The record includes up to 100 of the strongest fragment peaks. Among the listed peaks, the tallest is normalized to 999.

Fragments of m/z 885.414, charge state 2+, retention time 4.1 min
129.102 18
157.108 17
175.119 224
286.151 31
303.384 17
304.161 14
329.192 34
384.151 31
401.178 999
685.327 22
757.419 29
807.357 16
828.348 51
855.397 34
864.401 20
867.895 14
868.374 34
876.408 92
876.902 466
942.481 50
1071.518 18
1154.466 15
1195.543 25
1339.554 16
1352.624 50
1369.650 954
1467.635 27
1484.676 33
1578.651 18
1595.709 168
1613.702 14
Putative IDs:
  REDPSNEYYANQKR, 0.99
Cleavages seen: 8 of 13 | Precursor neutral mass: 1768.813 Da | Order not shown by the fragments: P4-N6, A10-N11, Q12-K13
Labelled peaks:
| m/z | ion |
|---|---|
| 157.11 | y1-H2O |
| 175.12 | y1 |
| 286.15 | b2 |
| 384.15 | b3-NH3 |
| 401.18 | b3 |
| 685.33 | y11 2+ |
| 807.36 | y13 2+ |
| 828.35 | b7 |
| 876.41 | prec-H2O 2+ |
| 876.90 | prec-NH3 2+ |
| 942.48 | y7 |
| 1071.52 | y8 |
| 1154.47 | b9 |
| 1339.55 | b11 |
| 1352.62 | y11-NH3 |
| 1369.65 | y11 |
| 1484.68 | y12 |
| 1595.71 | b13 |

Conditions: Proteins were cut into peptides with trypsin. Frag. method: HCD.